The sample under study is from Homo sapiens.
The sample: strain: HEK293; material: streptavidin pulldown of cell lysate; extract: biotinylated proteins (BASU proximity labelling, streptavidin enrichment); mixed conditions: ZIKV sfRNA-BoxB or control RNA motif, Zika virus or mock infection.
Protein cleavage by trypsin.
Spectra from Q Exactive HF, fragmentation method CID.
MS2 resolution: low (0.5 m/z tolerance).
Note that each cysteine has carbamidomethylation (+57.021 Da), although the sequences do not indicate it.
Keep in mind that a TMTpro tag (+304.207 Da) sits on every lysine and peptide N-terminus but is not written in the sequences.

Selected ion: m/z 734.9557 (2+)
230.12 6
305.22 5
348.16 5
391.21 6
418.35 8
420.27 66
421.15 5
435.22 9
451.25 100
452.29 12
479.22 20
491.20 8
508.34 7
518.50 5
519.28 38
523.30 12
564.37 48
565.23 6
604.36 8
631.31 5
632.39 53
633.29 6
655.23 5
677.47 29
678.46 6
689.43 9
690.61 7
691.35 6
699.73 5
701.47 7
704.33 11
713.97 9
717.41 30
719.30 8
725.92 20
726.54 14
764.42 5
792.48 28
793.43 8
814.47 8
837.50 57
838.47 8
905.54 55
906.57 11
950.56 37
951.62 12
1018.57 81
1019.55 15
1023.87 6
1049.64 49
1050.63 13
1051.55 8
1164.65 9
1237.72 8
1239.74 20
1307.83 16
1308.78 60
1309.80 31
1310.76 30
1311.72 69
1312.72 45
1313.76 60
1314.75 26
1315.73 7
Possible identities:
* DVICLIK [confident, 99%]
Molecular formula: C54[13C]14H119N11[15N]4O17S
Calculated monoisotopic mass: 1467.8980 Da
Share of listed intensity explained: 57%
Organism: Homo sapiens
Neutral mass: 1467.897 Da
Annotated peaks: y(1) 451.25; b(6) 1018.57; b(1) 420.27; y(4) 837.50; b(5) 905.54; b(3) 632.39; y(6) 1049.64; y(2) 564.37; b(2) 519.28; y(5) 950.56; y(3) 677.47; b(4) 792.48; parent-H2O++ 725.92; b(6) iso1 1019.55; y(6) iso1 1050.63; y(5) iso1 951.62; y(1) iso1 452.29; b(5) iso1 906.57; y(4) iso1 838.47; a(3) 604.36; b(4) iso1 793.43; a(2) 491.20; y(3) iso1 678.46; b(3) iso1 633.29; y(2) iso1 565.23; b(1) iso1 421.15; a(4) 764.42